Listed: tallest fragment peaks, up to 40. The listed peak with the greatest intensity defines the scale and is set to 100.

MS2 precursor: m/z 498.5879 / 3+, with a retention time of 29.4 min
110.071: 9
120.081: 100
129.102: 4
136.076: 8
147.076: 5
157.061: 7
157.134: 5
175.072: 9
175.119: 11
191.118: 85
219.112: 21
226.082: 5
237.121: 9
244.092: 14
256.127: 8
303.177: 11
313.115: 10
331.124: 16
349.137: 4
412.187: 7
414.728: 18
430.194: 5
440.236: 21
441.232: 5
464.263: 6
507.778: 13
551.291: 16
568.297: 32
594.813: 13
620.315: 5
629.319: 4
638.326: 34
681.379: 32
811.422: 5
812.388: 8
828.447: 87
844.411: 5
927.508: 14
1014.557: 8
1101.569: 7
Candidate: AFSSSSVFLQHQR 99%
PTMs: none | Elemental formula: C66H100N20O20 | Calculated mass: 1492.7423 Da | Mass error: -0.3 ppm | Observed mass: 1492.742 Da | Order taken from the database: A1-F2
Ion assignments:
- 175.119: y1
- 303.177: y2
- 440.236: y3
- 568.297: y4
- 681.379: y5
- 828.447: y6
- 414.728: y6(2+)
- 927.508: y7
- 464.263: y7(2+)
- 1014.557: y8
- 507.778: y8(2+)
- 1101.569: y9
- 551.291: y9(2+)
- 594.813: y10(2+)
- 638.326: y11(2+)
- 219.112: b2
- 811.422: y6-NH3
- 629.319: y11-H2O(2+)
- 191.118: a2
- 147.076: SS-CO internal
- 157.061: SS-H2O internal
- 175.072: SS internal
- 349.137: SSSS internal
- 110.071: H immonium
- 120.081: F immonium

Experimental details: Sample details: run type: standard. MS/MS fragmentation: HCD. Origin: chemical peptide synthesis.